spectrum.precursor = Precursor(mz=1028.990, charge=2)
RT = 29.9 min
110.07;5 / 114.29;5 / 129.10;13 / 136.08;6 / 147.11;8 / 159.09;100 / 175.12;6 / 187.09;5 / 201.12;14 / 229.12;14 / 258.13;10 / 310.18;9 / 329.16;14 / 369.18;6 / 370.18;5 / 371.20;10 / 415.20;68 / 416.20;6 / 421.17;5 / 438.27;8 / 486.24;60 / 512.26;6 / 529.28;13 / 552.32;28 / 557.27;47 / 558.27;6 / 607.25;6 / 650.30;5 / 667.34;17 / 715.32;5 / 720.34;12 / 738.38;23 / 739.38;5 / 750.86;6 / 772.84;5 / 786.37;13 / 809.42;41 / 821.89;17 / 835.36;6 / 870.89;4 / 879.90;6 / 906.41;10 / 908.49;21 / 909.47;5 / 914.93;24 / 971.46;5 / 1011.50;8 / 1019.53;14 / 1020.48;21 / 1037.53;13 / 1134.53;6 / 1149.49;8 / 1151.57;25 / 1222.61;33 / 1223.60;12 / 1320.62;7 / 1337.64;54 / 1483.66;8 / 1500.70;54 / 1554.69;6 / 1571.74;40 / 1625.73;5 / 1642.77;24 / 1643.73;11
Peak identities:
  129.10 y1-H2O
  136.08 imm Y
  147.11 y1
  159.09 imm W
  201.12 a2
  229.12 b2
  258.13 int(WA)
  310.18 y2
  329.16 int(WAA)
  371.20 int(EVAA)
  415.20 b3
  421.17 int(AAYD)
  438.27 y3
  486.24 b4
  529.28 a5
  552.32 y4
  557.27 b5
  667.34 y5
  720.34 b6
  738.38 y6
  750.86 y13^2+
  786.37 y14^2+
  809.42 y7
  821.89 y15^2+
  835.36 b7
  906.41 b8
  908.49 y8
  914.93 y16^2+
  1019.53 y9-H2O
  1020.48 precursor-NH3^2+
  1037.53 y9
  1149.49 b10
  1151.57 y10
  1222.61 y11
  1320.62 y12-NH3
  1337.64 y12
  1483.66 y13-NH3
  1500.70 y13
  1571.74 y14
  1642.77 y15
Best match: DLWAAYDANEVAADNKYK (secure, 99%)
Chemical formula: C92H133N23O31
Calculated mass: 2055.9538 Da
Share of listed intensity explained: 86%
Cleavages seen: 16 of 17
Species: Nitratidesulfovibrio vulgaris
Order not fixed by the main ion series: D1-L2

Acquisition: Organisms in this study: Nitratidesulfovibrio vulgaris str. Hildenborough and Methanococcus maripaludis S2. The sample: material: whole cells; medium: CCMA medium, anaerobic, 37 °C; time: stationary phase. Proteins were subjected to digestion with trypsin. Instrument and fragmentation method: Orbitrap Exploris 480, HCD.